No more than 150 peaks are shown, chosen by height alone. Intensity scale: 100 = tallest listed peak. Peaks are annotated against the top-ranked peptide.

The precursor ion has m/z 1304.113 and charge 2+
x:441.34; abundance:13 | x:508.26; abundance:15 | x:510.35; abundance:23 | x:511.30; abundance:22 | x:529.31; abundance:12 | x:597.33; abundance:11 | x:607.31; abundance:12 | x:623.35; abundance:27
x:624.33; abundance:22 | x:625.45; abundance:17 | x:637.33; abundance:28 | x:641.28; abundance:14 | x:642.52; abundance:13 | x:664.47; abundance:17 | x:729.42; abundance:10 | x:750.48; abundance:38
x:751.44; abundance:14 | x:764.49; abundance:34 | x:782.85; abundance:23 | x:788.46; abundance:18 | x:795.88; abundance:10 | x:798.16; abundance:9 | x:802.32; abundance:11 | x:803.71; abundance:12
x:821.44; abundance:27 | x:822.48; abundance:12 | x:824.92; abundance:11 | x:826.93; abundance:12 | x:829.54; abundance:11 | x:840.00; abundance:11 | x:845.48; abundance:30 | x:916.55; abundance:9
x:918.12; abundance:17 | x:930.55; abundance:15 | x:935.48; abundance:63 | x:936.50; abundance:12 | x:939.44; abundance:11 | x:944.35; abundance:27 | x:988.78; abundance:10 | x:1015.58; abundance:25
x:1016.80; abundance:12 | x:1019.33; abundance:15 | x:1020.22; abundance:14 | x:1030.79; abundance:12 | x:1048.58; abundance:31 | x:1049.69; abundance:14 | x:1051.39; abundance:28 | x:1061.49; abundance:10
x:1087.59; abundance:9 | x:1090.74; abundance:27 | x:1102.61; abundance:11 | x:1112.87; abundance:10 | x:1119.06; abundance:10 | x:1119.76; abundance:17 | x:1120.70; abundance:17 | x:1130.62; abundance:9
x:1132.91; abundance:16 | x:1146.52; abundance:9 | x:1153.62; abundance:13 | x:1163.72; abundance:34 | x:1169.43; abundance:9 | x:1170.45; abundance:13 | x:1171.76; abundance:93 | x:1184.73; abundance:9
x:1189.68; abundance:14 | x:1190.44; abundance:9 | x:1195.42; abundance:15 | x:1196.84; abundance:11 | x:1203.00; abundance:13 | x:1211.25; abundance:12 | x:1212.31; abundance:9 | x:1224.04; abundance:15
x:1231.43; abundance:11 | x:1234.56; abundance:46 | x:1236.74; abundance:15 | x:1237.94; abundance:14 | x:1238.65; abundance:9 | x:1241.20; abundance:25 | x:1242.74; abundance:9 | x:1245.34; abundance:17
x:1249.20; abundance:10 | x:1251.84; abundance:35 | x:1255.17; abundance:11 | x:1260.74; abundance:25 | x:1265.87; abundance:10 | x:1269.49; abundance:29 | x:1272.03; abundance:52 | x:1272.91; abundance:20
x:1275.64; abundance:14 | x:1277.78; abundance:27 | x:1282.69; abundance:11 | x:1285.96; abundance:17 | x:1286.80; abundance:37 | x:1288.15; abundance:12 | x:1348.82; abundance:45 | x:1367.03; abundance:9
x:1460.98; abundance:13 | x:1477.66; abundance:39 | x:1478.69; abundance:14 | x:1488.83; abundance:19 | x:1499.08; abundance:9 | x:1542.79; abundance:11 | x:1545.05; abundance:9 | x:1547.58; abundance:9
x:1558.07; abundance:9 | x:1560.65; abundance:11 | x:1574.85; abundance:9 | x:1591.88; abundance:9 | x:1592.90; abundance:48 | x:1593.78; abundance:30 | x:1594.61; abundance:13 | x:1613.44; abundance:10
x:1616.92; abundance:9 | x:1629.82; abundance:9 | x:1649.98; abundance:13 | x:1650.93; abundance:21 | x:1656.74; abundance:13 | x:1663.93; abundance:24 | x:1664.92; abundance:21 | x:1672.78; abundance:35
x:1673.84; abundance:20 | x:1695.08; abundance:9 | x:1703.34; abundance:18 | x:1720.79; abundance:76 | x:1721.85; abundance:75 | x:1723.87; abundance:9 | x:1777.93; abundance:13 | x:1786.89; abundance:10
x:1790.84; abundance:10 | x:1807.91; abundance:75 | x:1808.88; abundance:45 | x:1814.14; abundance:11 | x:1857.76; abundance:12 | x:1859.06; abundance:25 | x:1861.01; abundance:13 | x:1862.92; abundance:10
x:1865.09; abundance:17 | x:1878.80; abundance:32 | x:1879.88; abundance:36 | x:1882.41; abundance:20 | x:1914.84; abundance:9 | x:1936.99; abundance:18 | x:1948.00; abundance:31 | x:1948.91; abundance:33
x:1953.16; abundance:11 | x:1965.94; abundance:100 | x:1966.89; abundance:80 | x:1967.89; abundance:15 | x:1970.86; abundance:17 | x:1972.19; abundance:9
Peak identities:
y4: 508.26
y5: 637.33
y6: 750.48
y7: 821.44
y8: 935.48
y9: 1048.58
y10: 1119.76
y11: 1234.56
y12: 1348.82
y13: 1477.66
y14: 1592.90
y15: 1663.93
y16: 1720.79
y17: 1807.91
y18: 1878.80
y19: 1965.94
y21++: 1090.74
b5: 529.31
b7: 729.42
b10: 944.35
b11: 1015.58
b12: 1130.62
b17: 1672.78
b18: 1786.89
b19: 1857.76
b20: 1970.86
a10: 916.55
y10-NH3 or a12: 1102.61
y6 isotope: 751.44
y7 isotope: 822.48
y8 isotope: 936.50
y9 isotope: 1049.69
y13 isotope: 1478.69
y14 isotope: 1593.78
y15 isotope: 1664.92
b17 isotope: 1673.84
y16 isotope: 1721.85
y17 isotope: 1808.88
y18 isotope: 1879.88
y19 isotope: 1966.89
Sequences that fit:
1. (+57.02)-GAEITISASGADENDALNALEETMK, 35%
2. GAE(+57.02)ITISASGADENDALNALEETMK, 30%
Same sequence; the site is what is uncertain.

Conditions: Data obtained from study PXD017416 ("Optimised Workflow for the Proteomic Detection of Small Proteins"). The specimen is from Bacillus subtilis subsp. subtilis str. 168. Sample details: strain: 168 trp+; material: cells (intracellular proteins); extract: Lys-C digest; method: LTQ Orbitrap Elite, CID. Frag. method: CID. Fragment tolerance: 0.5 m/z.